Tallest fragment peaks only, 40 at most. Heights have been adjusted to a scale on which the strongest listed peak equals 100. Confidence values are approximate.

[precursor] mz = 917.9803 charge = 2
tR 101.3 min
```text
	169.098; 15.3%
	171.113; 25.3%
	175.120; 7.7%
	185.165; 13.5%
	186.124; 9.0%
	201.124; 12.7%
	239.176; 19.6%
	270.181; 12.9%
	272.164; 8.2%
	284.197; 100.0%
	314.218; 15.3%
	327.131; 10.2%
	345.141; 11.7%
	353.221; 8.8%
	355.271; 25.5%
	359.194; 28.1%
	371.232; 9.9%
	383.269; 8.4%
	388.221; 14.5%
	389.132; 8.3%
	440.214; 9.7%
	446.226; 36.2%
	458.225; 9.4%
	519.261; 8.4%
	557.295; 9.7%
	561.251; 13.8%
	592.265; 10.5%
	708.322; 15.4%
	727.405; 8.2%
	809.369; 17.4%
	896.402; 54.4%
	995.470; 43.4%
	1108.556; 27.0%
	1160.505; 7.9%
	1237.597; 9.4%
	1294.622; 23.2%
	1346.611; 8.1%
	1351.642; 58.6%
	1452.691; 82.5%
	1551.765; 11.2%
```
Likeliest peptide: LGLVTGGEIVSTFDSPDK, secure, 99%
Modified residues: none | Chemical formula: C81H131N19O29 | Monoisotopic mass: 1833.9360 Da | Precursor error: +5.5 ppm | Intensity explained: 77% | Bond coverage: 14 of 17 | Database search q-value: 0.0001 | Source protein: T-complex protein 1 subunit beta (Q2F6C2) | Species: Bombyx mori | Order not shown by the fragments: L1-G2, P16-K18
Ion assignments:
359.194 → y3
446.226 → y4
561.251 → y5
708.322 → y6
809.369 → y7
896.402 → y8
995.470 → y9
1108.556 → y10
1237.597 → y11
1294.622 → y12
1351.642 → y13
1452.691 → y14
1551.765 → y15
171.113 → b2
284.197 → b3
383.269 → b4
727.405 → b8
355.271 → a4
201.124 → internal VT
270.181 → internal GLV
345.141 → internal TGGE
371.232 → internal GLVT

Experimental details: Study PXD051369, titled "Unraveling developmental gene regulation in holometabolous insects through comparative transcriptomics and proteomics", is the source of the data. Species sampled: Bombyx mori. Proteins were cut into peptides with trypsin. Instrument and fragmentation method: Orbitrap Exploris 480, HCD.